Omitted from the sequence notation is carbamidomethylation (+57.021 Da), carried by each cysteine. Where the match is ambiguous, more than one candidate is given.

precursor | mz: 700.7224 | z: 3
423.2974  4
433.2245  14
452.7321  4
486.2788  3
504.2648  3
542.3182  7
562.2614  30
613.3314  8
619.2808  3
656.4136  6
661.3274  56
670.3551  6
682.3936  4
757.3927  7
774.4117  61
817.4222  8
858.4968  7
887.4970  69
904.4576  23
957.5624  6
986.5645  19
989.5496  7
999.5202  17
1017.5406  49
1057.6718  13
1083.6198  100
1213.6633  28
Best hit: KQDLQGFSIPVILVENSGR
Assignment confidence: 99%
Mods: none
Chemical formula: C93H154N26O29
Calculated monoisotopic mass: 2099.1375 Da
Mass error: +3.7 ppm
Cleavages seen: 10 of 18
Precursor neutral mass: 2099.145 Da
Assigned peaks: 423.2974 [internal-IPVI]; 452.7321 [b8++]; 542.3182 [y10++]; 562.2614 [y5+]; 613.3314 [b5+]; 661.3274 [y6+]; 670.3551 [b6+]; 757.3927 [y7-NH3+]; 774.4117 [y7+]; 817.4222 [b7+]; 887.4970 [y8+]; 904.4576 [b8+]; 986.5645 [y9+]; 989.5496 [a9+]; 999.5202 [b9-H2O+]; 1017.5406 [b9+]; 1083.6198 [y10+]; 1213.6633 [b11+]

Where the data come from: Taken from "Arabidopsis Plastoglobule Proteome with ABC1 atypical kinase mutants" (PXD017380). Sample organism: Arabidopsis thaliana. Digestion of the proteins employed trypsin. The data come from Q Exactive.